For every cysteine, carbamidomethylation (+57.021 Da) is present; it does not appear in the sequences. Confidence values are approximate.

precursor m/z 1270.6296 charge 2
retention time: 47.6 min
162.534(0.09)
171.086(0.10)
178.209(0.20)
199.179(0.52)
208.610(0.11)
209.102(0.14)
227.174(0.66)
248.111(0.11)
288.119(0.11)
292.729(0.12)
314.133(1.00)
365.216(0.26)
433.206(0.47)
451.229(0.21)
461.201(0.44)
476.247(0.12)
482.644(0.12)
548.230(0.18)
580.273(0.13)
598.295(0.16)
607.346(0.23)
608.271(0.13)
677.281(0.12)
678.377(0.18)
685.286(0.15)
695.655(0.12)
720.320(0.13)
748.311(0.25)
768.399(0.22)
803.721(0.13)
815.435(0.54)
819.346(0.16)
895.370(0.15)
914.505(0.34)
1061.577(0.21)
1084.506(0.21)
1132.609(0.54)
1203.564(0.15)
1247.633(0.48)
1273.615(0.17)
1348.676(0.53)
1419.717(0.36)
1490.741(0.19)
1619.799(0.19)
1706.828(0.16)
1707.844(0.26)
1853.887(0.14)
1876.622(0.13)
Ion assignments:
m/z 199.18: a2+
m/z 209.10: int HA
m/z 227.17: b2+
m/z 288.12: int SEA
m/z 314.13: int PTD
m/z 365.22: y3+
m/z 433.21: int N[Deamidated]AFV
m/z 451.23: int HALE
m/z 461.20: int FPTD
m/z 476.25: y4-H2O+
m/z 548.23: int PTDFS
m/z 607.35: y5+
m/z 678.38: y6+
m/z 815.44: y7+
m/z 914.51: y8+
m/z 1061.58: y9+
m/z 1132.61: y10+
m/z 1247.63: y11+
m/z 1348.68: y12+
m/z 1419.72: y13+
m/z 1619.80: y15+
m/z 1706.83: y16+
m/z 1707.84: y16+ iso1
m/z 1853.89: y17+
Candidate sequences: {"ILFPTDFSEAATN[Deamidated]AFVHALEFAK": "99%"}
Modifications: deamidation on N13; Chemical formula: C120H174N26O35; Theoretical neutral mass: 2539.2635 Da; Matched intensity: 70%; Backbone bonds with an ion: 14 of 22; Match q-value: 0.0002; Organism: Flavobacterium johnsoniae; Measured neutral mass: 2539.245 Da; Residues the ladder does not order: F3-D6, E9-A10, L19-E20, F21-K23

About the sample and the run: Origin (species): Flavobacterium johnsoniae UW101. Experimental condition: strain: UW101; material: soluble fraction; extract: SDS-PAGE gel bands, trypsin digest. Proteins were proteolysed with trypsin. The instrument used was Orbitrap Fusion Lumos.